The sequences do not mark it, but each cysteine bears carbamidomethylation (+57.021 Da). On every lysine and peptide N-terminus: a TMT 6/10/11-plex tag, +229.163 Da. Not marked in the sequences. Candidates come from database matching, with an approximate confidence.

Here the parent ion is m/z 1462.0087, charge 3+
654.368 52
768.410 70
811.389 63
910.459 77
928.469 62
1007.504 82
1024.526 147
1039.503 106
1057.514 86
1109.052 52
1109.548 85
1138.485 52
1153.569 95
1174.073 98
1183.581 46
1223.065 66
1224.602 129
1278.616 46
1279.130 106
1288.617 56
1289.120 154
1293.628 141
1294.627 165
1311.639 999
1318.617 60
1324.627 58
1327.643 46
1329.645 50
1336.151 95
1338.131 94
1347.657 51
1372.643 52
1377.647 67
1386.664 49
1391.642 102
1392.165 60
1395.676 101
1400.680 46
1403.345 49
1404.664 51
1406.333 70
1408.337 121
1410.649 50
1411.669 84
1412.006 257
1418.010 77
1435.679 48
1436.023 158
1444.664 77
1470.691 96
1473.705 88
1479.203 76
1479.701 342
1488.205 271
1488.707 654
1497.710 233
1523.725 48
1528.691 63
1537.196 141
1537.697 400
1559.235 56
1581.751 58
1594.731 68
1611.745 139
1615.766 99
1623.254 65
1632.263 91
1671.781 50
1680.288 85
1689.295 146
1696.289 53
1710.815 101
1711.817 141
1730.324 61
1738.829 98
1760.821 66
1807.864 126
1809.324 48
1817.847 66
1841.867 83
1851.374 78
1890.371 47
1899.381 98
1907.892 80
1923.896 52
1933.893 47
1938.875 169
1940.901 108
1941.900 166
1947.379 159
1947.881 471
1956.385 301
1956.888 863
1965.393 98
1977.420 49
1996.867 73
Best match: SSSNSHVES[+79.9663]NTFQNKEETEVNADSAEQQNYDK (prob. 0.70); SSSNSHVESNT[+79.9663]FQNKEETEVNADSAEQQNYDK (prob. 0.10); S[+79.9663]SSNSHVESNTFQNKEETEVNADSAEQQNYDK (prob. 0.10); SSSNS[+79.9663]HVESNTFQNKEETEVNADSAEQQNYDK (prob. 0.05)
These differ only in where the modification sits.
Protein match: Uncharacterized protein (PF3D7_1353100, Q8IDG9) | Residues: 121-152 | Protein's organism: Plasmodium falciparum
Peak identities for the leading candidate: 654.37 is y3, 768.41 is y4, 811.39 is b6-H2O, 910.46 is b7-H2O, 928.47 is b7, 1007.50 is y6-NH3, 1024.53 is y6, 1039.50 is b8-H2O, 1057.51 is b8, 1109.05 is b16-H3PO4²⁺, 1109.55 is b16-H3PO4²⁺ iso1, 1153.57 is y7, 1224.60 is y8, 1278.62 is y18²⁺, 1288.62 is b19-H3PO4²⁺, 1289.12 is b19-H3PO4²⁺ iso1, 1293.63 is y9-H2O, 1294.63 is y9-NH3, 1311.64 is y9, 1470.69 is b22-H2O²⁺, 1488.21 is b23-H3PO4²⁺, 1488.71 is b12-H3PO4, 1497.71 is y11, 1523.73 is y22²⁺, 1528.69 is b23-NH3²⁺, 1537.20 is b23²⁺, 1537.70 is b23²⁺ iso1, 1594.73 is y12-NH3, 1611.75 is y12, 1710.82 is y13, 1711.82 is y13 iso1, 1890.37 is y28²⁺, 1923.90 is y15-NH3, 1940.90 is y15, 1941.90 is y30-H3PO4²⁺, 1947.38 is b30²⁺, 1947.88 is b30²⁺ iso1

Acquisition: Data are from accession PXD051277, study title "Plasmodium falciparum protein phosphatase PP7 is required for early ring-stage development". The origin of the sample is Plasmodium falciparum 3D7. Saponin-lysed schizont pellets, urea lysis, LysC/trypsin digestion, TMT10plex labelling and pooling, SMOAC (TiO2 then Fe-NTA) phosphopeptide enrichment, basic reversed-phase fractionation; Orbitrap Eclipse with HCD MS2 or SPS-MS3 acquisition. The proteins were cleaved with trypsin. Acquisition: CID on Orbitrap Eclipse.